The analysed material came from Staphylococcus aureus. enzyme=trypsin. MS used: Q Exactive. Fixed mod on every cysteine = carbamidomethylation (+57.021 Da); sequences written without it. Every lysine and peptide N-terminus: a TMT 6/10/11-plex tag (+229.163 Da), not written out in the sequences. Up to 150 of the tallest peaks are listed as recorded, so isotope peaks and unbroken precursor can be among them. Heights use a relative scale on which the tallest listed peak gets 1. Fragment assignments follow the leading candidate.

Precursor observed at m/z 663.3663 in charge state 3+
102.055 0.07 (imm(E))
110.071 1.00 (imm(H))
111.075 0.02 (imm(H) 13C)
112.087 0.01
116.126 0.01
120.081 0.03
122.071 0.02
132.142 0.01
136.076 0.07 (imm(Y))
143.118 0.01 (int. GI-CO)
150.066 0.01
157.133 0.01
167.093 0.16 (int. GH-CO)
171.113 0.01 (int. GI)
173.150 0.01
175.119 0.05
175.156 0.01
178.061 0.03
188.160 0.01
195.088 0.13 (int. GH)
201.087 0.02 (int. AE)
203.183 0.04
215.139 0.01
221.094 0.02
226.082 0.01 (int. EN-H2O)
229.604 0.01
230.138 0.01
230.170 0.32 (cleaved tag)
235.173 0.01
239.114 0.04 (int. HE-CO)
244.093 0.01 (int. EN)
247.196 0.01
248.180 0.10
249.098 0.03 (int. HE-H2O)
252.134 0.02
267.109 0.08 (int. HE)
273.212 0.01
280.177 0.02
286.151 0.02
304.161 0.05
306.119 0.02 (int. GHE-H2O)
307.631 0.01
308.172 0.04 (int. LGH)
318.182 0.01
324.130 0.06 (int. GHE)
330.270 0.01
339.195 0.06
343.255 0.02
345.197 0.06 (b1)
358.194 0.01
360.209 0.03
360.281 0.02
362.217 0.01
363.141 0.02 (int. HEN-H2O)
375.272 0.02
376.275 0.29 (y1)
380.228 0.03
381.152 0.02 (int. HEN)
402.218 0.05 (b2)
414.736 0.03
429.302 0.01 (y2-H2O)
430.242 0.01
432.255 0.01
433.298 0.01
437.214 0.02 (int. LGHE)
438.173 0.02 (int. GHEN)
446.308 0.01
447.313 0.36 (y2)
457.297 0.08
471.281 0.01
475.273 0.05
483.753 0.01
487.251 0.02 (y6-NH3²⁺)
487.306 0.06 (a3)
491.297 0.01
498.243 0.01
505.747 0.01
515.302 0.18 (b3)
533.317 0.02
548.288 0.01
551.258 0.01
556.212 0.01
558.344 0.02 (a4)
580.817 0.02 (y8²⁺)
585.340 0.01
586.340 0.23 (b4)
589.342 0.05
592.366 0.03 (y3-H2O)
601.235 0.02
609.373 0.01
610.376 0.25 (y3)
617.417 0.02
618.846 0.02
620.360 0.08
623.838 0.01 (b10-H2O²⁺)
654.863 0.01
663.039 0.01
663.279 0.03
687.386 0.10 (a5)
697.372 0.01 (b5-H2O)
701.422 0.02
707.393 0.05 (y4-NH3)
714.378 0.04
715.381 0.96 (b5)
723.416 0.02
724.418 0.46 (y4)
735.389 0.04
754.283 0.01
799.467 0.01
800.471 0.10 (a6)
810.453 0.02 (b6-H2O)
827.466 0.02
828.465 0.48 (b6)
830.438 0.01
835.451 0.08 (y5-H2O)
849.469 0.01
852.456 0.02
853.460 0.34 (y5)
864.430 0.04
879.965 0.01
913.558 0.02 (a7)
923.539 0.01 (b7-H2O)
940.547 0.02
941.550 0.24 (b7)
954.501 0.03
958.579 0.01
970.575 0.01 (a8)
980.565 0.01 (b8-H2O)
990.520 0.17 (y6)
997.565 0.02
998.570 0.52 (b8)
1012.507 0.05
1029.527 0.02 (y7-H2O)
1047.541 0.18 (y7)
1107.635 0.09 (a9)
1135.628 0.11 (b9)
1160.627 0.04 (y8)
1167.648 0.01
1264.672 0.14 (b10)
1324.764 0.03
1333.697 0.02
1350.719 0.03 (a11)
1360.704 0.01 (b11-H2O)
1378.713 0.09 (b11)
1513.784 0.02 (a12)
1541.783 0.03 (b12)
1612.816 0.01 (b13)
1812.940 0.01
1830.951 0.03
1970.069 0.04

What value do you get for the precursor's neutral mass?
Multiplying (m/z − 1.00728) by 3 gives a neutral mass of 1987.077 Da.

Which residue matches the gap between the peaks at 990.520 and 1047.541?
The two peaks differ by 57.021; this matches glycine (G), residue mass 57.021.

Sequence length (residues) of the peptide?
It contains 14 residues.

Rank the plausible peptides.
DGIAEILGHENYAK [near certain]

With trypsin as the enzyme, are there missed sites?
No, none.